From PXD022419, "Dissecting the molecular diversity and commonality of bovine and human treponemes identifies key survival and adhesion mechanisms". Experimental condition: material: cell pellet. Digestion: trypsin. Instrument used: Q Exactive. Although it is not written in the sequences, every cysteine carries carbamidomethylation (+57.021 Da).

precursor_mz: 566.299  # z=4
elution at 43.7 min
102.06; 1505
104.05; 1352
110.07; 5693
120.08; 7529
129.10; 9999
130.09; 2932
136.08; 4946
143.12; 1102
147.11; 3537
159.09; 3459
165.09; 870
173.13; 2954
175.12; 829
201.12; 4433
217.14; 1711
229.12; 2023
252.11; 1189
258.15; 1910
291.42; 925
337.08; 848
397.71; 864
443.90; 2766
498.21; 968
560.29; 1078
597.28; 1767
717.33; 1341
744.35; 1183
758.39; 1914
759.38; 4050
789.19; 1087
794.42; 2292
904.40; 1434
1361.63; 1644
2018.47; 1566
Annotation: [(147.11, "y1 +K"), (794.42, "y7"), (397.71, "y7++"), (252.11, "b2 +HN"), (498.21, "b4 +M(+15.99)V"), (597.28, "b5 +V"), (744.35, "b6 +F"), (129.10, "y1-H2O"), (130.09, "y1-NH3"), (102.06, "imm E"), (104.05, "imm M"), (110.07, "imm H"), (120.08, "imm F")]
Suggested sequence: HNM(+15.99)VVFPLKDGTIPHEVQGK
Assignment confidence: high
Modifications: oxidation on M3
Chemical formula: C101H160N28O29S
Theoretical neutral mass: 2261.1627 Da
Share of listed intensity explained: 49%
Cleavages seen: 6 of 19
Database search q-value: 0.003
Precursor neutral mass: 2261.167 Da
Order not shown by the fragments: H1-N2, M3-V4, P7-I13, P14-G19